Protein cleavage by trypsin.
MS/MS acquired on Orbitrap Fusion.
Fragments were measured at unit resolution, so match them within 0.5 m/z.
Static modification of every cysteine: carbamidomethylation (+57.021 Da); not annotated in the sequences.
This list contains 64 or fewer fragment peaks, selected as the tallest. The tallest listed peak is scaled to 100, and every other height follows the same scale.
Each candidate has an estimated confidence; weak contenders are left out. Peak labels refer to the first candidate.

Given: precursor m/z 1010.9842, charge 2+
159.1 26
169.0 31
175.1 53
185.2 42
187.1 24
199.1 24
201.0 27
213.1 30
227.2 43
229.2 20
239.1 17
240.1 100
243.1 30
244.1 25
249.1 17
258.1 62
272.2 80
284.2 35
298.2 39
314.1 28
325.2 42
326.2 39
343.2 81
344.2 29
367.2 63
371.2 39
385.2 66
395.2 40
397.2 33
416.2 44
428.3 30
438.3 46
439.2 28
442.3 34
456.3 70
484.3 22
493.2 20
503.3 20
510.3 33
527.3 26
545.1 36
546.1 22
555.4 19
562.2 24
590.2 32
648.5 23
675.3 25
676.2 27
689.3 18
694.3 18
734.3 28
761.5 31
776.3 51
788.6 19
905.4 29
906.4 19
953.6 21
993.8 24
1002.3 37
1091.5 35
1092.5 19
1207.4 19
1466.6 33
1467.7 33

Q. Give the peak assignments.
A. y1 175.1; y4 416.2; y5 503.3; y6 590.2; y7 776.3; y8 905.4; y10 1091.5; y13 1466.6; y13 2+ 734.3; b2 187.1; b3 258.1; b4 371.2; b5 484.3; b6 555.4; b2-H2O 169.0; b3-H2O 240.1; a4 343.2; a5 456.3; a6 527.3; prec-H2O 2+ 1002.3; y8 M+1 906.4; y10 M+1 1092.5; y13 M+1 1467.7

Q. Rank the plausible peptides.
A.
1. VSALLAPYDADEWSSPSGR (very strong)

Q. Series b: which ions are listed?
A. b2, b3, b4, b5 and b6.